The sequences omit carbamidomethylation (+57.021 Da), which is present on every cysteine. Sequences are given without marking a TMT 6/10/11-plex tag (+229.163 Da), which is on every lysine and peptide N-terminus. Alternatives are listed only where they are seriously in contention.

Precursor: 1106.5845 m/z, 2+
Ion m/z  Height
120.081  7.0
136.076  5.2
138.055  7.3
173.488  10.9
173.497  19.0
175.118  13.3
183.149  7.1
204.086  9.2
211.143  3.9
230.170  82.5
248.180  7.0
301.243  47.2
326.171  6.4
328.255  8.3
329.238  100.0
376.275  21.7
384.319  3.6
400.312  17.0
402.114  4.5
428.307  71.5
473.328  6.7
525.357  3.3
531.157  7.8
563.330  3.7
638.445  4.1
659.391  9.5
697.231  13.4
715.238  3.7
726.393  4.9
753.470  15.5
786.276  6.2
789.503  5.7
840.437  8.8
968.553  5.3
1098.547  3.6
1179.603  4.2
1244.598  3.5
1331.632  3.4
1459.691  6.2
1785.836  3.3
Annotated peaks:
175.118	y1 +R
563.330	y5
726.393	y6 +Y
840.437	y7 +N
1244.598	y10 +FQE
1331.632	y11 +S
1459.691	y12 +Q
329.238	b1 +V
428.307	b2 +V
525.357	b3 +P
638.445	b4 +L
753.470	b5 +D
968.553	b7 +QS
301.243	a1
400.312	a2
183.149	int. PL-CO
211.143	int. PL
326.171	int. PLD
120.081	imm. F
136.076	imm. Y
230.170	cleaved tag
Call: VVPLDQSFQENYAGIFR
Estimated probability: 99%
Elemental formula: C99[13C]4H155N24[15N]O29; Monoisotopic mass: 2211.1527 Da; Precursor error: +0.8 ppm; Cleavages seen: 11 of 16; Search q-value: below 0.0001; Observed mass: 2211.154 Da

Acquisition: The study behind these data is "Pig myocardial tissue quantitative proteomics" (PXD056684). The biological source of the sample is Sus scrofa domesticus. Conditions of this sample: strain: Large White; material: myocardial tissue. The peptides come from proteins digested with trypsin. Instrument: Orbitrap Fusion (fragmentation by HCD).